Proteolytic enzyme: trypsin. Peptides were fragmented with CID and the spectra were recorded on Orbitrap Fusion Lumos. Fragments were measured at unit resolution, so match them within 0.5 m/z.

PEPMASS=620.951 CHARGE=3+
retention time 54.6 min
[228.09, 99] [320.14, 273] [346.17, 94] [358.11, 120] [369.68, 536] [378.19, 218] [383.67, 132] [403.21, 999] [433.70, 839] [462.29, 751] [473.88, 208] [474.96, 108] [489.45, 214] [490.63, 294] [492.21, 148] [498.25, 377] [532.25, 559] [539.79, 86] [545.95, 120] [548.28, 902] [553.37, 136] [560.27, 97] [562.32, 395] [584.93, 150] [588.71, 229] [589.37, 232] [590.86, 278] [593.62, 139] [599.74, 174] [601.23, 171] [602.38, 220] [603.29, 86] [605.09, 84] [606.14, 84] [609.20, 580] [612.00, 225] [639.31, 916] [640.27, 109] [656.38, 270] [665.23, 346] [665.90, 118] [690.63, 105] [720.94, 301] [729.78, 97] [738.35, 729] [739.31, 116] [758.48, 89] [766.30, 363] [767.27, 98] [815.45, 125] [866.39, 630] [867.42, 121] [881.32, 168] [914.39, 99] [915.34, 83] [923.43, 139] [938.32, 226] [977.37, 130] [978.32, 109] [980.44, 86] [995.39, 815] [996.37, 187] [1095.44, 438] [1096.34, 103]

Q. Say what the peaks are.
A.
  403.21 y4
  639.31 b3
  548.28 b8²⁺
  995.39 y10
  738.35 b4
  866.39 b5
  532.25 y5
  1095.44 b8
  562.32 y11²⁺
  498.25 y10²⁺
  766.30 y7
  665.23 b10²⁺
  720.94 b11-H2O²⁺
  490.63 b7²⁺
  656.38 b10-H2O²⁺
  938.32 y9
  612.00 y12²⁺
  996.37 y10 isotope
  601.23 y6-H2O
  881.32 y8
  492.21 b2
  923.43 b6
  383.67 y7²⁺
  815.45 b13²⁺
  867.42 b5 isotope
  739.31 b4 isotope
  640.27 b3 isotope
  1096.34 b8 isotope
  767.27 y7 isotope
  729.78 b11²⁺
  346.17 y3
  758.48 b12²⁺
  980.44 b7

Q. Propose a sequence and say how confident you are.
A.
1. (tmt)-DFM(ox)VQGGDFSEGNGR - 99%